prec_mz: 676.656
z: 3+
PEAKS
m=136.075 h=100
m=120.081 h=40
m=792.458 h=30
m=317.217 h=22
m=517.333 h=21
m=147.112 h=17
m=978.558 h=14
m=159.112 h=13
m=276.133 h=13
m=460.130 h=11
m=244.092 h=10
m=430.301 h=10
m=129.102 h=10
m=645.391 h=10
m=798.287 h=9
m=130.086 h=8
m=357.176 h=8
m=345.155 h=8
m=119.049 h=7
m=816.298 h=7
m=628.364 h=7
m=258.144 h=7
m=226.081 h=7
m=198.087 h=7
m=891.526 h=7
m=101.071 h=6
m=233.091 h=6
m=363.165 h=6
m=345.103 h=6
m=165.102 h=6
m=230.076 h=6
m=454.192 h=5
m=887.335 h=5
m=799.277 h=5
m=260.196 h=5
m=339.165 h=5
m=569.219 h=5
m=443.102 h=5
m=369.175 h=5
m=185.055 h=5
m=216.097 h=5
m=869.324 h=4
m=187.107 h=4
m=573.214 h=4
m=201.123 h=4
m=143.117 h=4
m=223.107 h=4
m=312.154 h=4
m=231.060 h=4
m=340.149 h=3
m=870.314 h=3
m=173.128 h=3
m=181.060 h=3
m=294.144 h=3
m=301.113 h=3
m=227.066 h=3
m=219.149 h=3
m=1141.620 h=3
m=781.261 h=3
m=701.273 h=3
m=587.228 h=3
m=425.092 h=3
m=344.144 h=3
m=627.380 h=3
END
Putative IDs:
- QDLN(+0.98)DNDAYSVFQSIGLK, fair, 75%
- QDLNDN(+0.98)DAYSVFQSIGLK, speculative, 20%
Localization is not certain.
Peak labels for the first candidate: 101.07 -> a1, 120.08 -> imm. F, 129.10 -> y1-H2O, 130.09 -> y1-NH3, 136.08 -> imm. Y, 147.11 -> y1, 159.11 -> y3²⁺, 173.13 -> int(SI-CO), 187.11 -> int(SV), 201.12 -> int(SI), 216.10 -> a2, 226.08 -> b2-H2O, 227.07 -> b2-NH3, 230.08 -> int(DN), 231.06 -> int(N(+0.98)D), 244.09 -> b2, 258.14 -> int(SIG), 260.20 -> y2, 276.13 -> int(FQ), 301.11 -> int(NDA), 317.22 -> y3, 339.17 -> b3-H2O, 340.15 -> b3-NH3, 344.14 -> int(DLN(+0.98)), 345.10 -> int(N(+0.98)DN), 345.16 -> int(FQS-H2O), 357.18 -> b3, 363.17 -> int(FQS), 430.30 -> y4, 454.19 -> b4-H2O, 460.13 -> int(N(+0.98)DND), 517.33 -> y5, 569.22 -> b5-H2O, 587.23 -> b5, 627.38 -> y6-H2O, 628.36 -> y6-NH3, 645.39 -> y6, 701.27 -> b6, 792.46 -> y7, 798.29 -> b7-H2O, 799.28 -> b7-NH3, 816.30 -> b7, 869.32 -> b8-H2O, 870.31 -> b8-NH3, 887.34 -> b8, 891.53 -> y8, 978.56 -> y9, 1141.62 -> y10

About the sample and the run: The analysed material came from Rattus norvegicus. The enzyme used for digestion was trypsin.